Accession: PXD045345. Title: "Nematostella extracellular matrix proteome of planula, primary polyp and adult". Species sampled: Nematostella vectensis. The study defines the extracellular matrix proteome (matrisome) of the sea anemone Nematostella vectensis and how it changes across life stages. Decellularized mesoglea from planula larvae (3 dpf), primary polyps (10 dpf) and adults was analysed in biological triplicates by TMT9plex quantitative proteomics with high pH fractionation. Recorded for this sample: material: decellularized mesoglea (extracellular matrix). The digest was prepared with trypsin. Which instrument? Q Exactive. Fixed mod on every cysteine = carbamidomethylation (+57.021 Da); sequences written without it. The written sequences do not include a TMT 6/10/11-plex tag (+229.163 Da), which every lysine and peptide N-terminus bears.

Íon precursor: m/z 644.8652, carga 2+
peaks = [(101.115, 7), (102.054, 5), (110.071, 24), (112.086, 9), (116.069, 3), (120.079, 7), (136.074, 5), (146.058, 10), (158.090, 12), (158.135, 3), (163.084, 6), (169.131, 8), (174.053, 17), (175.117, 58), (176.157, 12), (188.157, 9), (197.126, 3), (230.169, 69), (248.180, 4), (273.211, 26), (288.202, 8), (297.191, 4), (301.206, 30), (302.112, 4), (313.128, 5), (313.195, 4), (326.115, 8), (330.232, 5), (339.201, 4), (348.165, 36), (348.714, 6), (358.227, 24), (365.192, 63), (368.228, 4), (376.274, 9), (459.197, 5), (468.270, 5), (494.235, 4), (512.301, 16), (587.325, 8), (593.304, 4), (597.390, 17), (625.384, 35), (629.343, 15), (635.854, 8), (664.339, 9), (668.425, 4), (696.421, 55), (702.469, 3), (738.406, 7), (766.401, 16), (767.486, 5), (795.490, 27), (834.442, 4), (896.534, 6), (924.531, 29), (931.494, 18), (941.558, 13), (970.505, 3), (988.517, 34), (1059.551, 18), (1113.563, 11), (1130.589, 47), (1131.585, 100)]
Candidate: AGPGIAVEW(+3.99)R [highly likely]
PTMs: oxidation to kynurenine on W9; Chemical formula: C55[13C]4H94N15[15N]O16; Calculated mass: 1287.7138 Da; Precursor mass error: +1.6 ppm; Cleavages seen: 9 of 9; Species: Nematostella vectensis; Residues the ladder does not order: none
Peak identities: 102.054 is E immonium, 112.086 is R-NH3 immonium, 158.090 is y1-NH3, 175.117 is y1, 230.169 is whole tag, 273.211 is a1, 301.206 is b1, 330.232 is a2, 339.201 is int(PGIA), 348.165 is y2-NH3, 358.227 is b2, 365.192 is y2, 494.235 is y3, 512.301 is b4, 593.304 is y4, 597.390 is a5, 625.384 is b5, 635.854 is p-H2O²⁺, 664.339 is y5, 668.425 is a6, 696.421 is b6, 795.490 is b7, 834.442 is y7, 896.534 is a8, 924.531 is b8, 931.494 is y8, 970.505 is y9-H2O, 988.517 is y9